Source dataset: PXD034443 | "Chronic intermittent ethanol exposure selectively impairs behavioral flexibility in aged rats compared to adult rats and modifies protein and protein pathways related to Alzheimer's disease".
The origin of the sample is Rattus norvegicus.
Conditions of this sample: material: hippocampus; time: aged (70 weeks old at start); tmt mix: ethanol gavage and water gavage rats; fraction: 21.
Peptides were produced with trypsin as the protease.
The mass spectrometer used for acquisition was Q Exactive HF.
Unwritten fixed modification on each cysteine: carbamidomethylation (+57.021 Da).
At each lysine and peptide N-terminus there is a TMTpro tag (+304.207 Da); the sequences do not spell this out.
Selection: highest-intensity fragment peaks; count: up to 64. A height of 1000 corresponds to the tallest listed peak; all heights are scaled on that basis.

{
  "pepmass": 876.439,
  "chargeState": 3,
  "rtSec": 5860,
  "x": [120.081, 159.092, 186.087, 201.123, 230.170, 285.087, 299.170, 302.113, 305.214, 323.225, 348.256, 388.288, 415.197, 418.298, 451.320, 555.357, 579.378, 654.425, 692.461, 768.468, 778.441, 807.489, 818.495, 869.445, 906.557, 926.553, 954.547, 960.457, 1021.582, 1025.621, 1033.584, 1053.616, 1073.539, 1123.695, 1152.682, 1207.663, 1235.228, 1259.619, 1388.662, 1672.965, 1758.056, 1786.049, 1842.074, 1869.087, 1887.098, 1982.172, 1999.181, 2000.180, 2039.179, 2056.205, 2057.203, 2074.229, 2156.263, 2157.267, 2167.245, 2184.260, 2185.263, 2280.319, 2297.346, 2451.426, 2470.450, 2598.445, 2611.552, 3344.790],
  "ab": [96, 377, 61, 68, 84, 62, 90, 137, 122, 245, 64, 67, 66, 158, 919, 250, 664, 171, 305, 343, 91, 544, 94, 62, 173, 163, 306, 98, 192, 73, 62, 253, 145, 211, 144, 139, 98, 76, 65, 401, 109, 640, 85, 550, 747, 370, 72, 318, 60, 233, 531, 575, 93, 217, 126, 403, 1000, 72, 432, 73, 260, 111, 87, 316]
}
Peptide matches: {"SFFNCLWEVCSQWQK": "90%"}
Molecular formula: C108[13C]14H177N25[15N]4O31S2 | Calculated mass: 2626.2958 Da | Intensity explained: 17% | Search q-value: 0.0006 | Protein: Protein phosphatase 1F (Ppm1f, Q9WVR7) | Precursor neutral mass: 2626.295 Da | Order taken from the database: S1-C5, V9-W13
Peak assignments: 451.32 (y1), 579.38 (y2), 960.46 (b5), 1073.54 (b6), 1259.62 (b7), 1388.66 (b8), 120.08 (imm F), 159.09 (imm W), 305.21 (tag ion)